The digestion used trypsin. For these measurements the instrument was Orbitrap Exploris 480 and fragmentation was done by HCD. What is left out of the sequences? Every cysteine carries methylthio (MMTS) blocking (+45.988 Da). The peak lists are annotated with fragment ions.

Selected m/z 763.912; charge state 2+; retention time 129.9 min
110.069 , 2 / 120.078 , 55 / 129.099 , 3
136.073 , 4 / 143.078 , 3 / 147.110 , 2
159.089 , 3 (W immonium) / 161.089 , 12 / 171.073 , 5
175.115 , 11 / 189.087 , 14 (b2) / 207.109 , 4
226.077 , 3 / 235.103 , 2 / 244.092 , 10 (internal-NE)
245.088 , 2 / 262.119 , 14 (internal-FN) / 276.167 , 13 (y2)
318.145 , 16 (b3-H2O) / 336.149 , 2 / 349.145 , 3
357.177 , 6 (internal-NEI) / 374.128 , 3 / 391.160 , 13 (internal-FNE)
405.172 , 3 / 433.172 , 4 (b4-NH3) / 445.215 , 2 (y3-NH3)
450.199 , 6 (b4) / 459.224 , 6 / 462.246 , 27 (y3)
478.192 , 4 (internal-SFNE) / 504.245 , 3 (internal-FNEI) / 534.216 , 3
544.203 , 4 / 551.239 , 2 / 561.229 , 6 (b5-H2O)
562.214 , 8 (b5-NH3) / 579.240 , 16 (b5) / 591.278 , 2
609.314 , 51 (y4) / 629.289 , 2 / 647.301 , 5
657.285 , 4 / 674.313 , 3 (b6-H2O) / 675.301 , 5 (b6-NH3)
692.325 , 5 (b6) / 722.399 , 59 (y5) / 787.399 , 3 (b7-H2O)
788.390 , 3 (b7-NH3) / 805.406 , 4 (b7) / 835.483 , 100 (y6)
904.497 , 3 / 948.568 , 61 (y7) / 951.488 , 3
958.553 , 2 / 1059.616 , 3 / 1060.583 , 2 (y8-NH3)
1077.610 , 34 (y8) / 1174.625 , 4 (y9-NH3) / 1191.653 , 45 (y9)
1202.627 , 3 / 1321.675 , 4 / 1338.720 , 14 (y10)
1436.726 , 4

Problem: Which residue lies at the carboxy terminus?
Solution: Arginine (R).

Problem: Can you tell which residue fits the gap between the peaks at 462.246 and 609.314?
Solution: The match is phenylalanine (F): gap 147.068, residue mass 147.068.

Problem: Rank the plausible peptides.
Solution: {"TSFNEILLFWTR": 0.90}

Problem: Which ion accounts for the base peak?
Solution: The peak at m/z 835.483 comes from y6, that is, the last 6 residues (LLFWTR), charge 1+.

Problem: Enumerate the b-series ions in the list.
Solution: b2, b4, b5, b6 and b7.